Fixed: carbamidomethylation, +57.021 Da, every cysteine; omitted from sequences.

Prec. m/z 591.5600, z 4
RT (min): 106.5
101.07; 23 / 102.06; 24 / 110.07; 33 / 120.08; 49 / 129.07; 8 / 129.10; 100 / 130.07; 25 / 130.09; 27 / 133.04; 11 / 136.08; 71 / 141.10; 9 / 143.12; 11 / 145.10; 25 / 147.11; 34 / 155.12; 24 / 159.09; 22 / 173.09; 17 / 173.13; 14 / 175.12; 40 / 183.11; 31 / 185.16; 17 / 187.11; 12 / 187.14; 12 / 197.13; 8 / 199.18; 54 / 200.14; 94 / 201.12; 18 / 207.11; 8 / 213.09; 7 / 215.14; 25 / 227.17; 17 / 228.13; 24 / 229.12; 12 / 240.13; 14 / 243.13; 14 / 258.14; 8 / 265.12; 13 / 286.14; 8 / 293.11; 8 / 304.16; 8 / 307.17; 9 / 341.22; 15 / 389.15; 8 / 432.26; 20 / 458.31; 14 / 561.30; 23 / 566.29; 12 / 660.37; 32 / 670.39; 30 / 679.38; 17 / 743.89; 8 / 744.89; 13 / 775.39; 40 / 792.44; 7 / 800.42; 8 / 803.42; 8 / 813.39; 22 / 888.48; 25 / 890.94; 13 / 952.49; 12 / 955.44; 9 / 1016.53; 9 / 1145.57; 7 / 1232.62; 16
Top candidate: NLLLEYEKQSEQLDVEKER
Probability correct: 99%
Modifications: none
Molecular formula: C102H167N27O37
Calculated monoisotopic mass: 2362.2016 Da
Precursor mass error: +3.9 ppm
Taxon: Homo sapiens
Peaks accounted for: 175.12 [y1], 304.16 [y2], 432.26 [y3], 561.30 [y4], 660.37 [y5], 775.39 [y6], 888.48 [y7], 1016.53 [y8], 1145.57 [y9], 1232.62 [y10], 744.89 [y12^2], 890.94 [y14^2], 955.44 [y15^2], 228.13 [b2], 341.22 [b3], 566.29 [b9^2], 800.42 [y13-18^2], 200.14 [a2], 101.07 [imm. Q], 102.06 [imm. E], 136.08 [imm. Y]

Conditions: This sample is of Homo sapiens origin. Sample details: strain: ZR-75-1; material: cultured breast cancer cells; health: breast carcinoma cell line; method: label-free LC-MS/MS, Q Exactive. The peptides result from digestion with trypsin. Note that fragmentation was by HCD.